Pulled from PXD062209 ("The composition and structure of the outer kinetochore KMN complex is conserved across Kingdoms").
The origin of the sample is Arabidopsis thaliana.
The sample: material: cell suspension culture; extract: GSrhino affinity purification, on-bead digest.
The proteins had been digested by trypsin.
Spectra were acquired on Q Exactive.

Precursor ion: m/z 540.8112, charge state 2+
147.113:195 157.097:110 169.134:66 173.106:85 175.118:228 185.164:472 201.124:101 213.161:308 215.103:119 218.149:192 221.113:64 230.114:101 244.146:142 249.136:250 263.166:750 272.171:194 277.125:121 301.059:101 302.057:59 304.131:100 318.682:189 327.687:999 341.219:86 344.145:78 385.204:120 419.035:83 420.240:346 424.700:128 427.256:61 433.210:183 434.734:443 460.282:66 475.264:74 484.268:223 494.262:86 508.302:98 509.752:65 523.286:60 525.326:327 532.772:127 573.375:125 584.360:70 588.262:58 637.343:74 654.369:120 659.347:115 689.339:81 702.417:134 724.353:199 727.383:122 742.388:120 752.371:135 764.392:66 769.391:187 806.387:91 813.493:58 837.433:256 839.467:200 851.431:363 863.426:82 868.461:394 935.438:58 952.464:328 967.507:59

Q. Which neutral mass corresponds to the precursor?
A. From (m/z − 1.00728) × 2 we get 1079.608 Da.

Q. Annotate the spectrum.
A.
  175.118 y1
  272.171 y2
  525.326 y4
  263.166 y4^2
  654.369 y5
  327.687 y5^2
  769.391 y6
  385.204 y6^2
  868.461 y7
  434.734 y7^2
  484.268 y8^2
  213.161 b2
  427.256 b4
  508.302 y4-NH3
  637.343 y5-NH3
  318.682 y5-H2O^2
  752.371 y6-NH3
  851.431 y7-NH3
  475.264 y8-H2O^2
  185.164 a2
  215.103 internal VD
  344.145 internal VDE

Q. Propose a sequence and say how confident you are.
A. LVVDEPRPR [99%]

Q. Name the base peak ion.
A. At m/z 327.687 the ion is y5^2, which denotes the last 5 residues (EPRPR), charge 2+.

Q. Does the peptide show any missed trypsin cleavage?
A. No missed sites.